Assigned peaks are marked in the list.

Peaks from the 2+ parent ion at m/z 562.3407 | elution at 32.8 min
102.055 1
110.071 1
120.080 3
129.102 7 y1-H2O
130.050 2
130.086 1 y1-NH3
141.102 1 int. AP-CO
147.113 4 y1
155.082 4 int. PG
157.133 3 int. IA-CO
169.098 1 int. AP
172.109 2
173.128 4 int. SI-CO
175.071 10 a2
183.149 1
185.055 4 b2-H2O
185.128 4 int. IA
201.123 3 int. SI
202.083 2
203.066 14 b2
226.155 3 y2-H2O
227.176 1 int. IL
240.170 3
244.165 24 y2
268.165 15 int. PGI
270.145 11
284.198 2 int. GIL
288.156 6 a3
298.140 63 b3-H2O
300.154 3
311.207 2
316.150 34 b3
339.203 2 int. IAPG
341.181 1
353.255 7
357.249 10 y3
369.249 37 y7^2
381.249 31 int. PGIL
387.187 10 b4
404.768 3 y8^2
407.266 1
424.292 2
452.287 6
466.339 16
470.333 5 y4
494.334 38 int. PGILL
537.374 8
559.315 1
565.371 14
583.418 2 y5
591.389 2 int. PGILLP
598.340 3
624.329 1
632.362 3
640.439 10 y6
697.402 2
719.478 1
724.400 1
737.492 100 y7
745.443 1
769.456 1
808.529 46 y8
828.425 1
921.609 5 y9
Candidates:
1. DSIAPGILLPK (99%)
Molecular formula: C52H90N12O15
From protein: HlyD family efflux transporter periplasmic adaptor subunit (Amuc_0694, B2UPZ6)
Position in protein: 24-34
Protein's organism: Akkermansia muciniphila
Measured neutral mass: 1122.667 Da
Peptide ends: one end was not made by the enzyme
Stretches of unproven order: D1-S2

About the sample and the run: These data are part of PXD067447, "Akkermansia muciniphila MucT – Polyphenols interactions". Species: Akkermansia muciniphila ATCC BAA-835. Experimental condition: strain: MucT (ATCC BAA-835); material: cells; medium: basal medium; treatment: vehicle control; time: 12 h. Proteins were cut into peptides with trypsin. The mass spectrometer used was Orbitrap Exploris 480, with HCD as the fragmentation method.